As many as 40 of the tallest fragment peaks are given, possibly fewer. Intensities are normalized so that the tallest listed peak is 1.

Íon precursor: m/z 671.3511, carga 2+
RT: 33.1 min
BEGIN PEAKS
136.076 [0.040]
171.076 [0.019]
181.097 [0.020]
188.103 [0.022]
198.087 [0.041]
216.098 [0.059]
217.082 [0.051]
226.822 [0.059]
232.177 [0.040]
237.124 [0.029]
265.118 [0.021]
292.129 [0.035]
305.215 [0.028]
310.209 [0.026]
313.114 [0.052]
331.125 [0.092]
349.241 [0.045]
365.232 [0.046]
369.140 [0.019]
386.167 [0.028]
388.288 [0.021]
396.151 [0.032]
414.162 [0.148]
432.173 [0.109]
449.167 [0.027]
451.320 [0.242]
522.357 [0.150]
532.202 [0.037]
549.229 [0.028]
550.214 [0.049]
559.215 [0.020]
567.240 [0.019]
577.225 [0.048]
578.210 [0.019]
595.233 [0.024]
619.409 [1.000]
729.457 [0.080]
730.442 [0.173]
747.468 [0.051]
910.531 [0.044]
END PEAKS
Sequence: TDNTYQPAK(tmtpro)
Estimated confidence: very strong
Monoisotopic mass: 1340.6897 Da; Share of listed intensity explained: 83%; Bond coverage: 7 of 8; Order not shown by the fragments: T1-D2
What each peak is:
ion	m/z
y3	619.409
y1	451.320
y4-NH3	730.442
y2	522.357
b4-H2O	414.162
b4	432.173
b3	331.125
y4-H2O	729.457
NT internal	216.098
b3-H2O	313.114
y4	747.468
b2	217.082
b5-H2O	577.225
y5	910.531
NT-H2O internal	198.087
imm(Y)	136.076
YQ internal	292.129
TY-CO internal	237.124
cleaved tag	305.215
b5	595.233
NT-CO internal	188.103
TY internal	265.118
b5-NH3	578.210
a5	567.240

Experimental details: Digestion enzyme: trypsin. Spectrometer: Orbitrap Fusion Lumos.